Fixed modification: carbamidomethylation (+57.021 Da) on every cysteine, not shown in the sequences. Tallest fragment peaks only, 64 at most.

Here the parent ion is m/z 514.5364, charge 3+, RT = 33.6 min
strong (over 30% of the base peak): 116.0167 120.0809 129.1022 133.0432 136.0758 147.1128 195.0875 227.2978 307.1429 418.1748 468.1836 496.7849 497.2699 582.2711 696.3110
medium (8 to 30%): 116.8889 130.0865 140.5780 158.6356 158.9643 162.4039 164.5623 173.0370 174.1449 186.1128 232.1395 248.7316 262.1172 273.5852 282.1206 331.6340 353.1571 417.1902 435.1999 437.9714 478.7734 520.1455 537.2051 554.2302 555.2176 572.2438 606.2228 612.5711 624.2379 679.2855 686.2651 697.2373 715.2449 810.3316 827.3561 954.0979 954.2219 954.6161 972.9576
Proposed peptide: GHSADSCMNFQCK, 99%
Modifications: only the fixed ones; Calculated mass: 1540.5857 Da; Share of listed intensity explained: 55%; Backbone bonds with an ion: 11 of 12; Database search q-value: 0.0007; Protein match: SPARC-like protein 1 (Sparcl1, P24054); Position in protein: 397-409; Species: Rattus norvegicus; Neutral mass: 1540.587 Da
Labelled peaks:
  120.0809 imm(F)
  129.1022 y1-H2O+
  130.0865 y1-NH3+
  133.0432 imm(C(cam))
  147.1128 y1+
  195.0875 b2+
  262.1172 internal NF
  282.1206 b3+
  307.1429 y2+
  353.1571 b4+
  417.1902 y3-H2O+
  418.1748 y3-NH3+
  435.1999 y3+
  468.1836 b5+
  537.2051 b6-H2O+
  555.2176 b6+
  582.2711 y4+
  679.2855 y5-NH3+
  696.3110 y5+
  697.2373 b7-H2O+
  715.2449 b7+
  810.3316 y6-NH3+
  827.3561 y6+

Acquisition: Sample origin: Rattus norvegicus. The sample: strain: Wistar; material: cerebrospinal fluid extracellular vesicles; extract: size-exclusion EV isolation, RIPA lysis, tryptic digest. The peptides come from proteins digested with trypsin. Acquisition was done on Q Exactive HF-X.